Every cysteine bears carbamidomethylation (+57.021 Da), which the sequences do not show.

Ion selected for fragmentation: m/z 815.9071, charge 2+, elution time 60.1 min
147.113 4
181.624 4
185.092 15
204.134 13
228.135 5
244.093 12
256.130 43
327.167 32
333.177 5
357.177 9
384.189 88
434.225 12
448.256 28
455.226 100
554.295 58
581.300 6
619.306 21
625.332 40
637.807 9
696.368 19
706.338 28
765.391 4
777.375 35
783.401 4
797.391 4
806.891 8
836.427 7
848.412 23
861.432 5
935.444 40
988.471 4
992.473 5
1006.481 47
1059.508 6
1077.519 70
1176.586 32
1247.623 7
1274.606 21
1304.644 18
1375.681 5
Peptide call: [Acetyl]-AAAAGAVAASAASGQTEGK
Conf.: 99%
Mods: acetylation on the N-terminus | Formula: C66H111N21O27 | Share of listed intensity explained: 88% | Bond coverage: 16 of 18 | Taxon: Cricetulus griseus | Stretches of unproven order: A1-A2, G14-Q15
Fragment matches:
147.11: y1
185.09: b2
204.13: y2
228.14: a3
256.13: b3
327.17: b4
333.18: y3
384.19: b5
434.23: y4
455.23: b6
554.30: b7
619.31: y6
625.33: b8
696.37: b9
706.34: y7
765.39: b10-H2O
777.38: y8
783.40: b10
836.43: b11-H2O
848.41: y9
935.44: y10
988.47: y11-H2O
1006.48: y11
1059.51: y12-H2O
1077.52: y12
1176.59: y13
1247.62: y14
1304.64: y15
1375.68: y16
Probable co-eluting peptide: QDLPNAMNAAEITDK, charge 2, m/z 815.89; its peaks: b2 244.09, b3 357.18, y8 861.43, y9 992.47, y12 1274.61

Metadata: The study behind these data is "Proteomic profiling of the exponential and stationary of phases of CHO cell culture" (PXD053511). Material from Cricetulus griseus was analysed. Sample details: strain: CHO-K1GS (non-antibody producing); material: cell pellet; medium: CD FortiCHO with 4 mM L-glutamine; treatment: cycloheximide before harvest; dose: 100 µg/ml for 5 min; time: 96 h (exponential phase). The proteins were cleaved with trypsin. Tandem mass spectra were obtained on Orbitrap Eclipse by means of HCD fragmentation.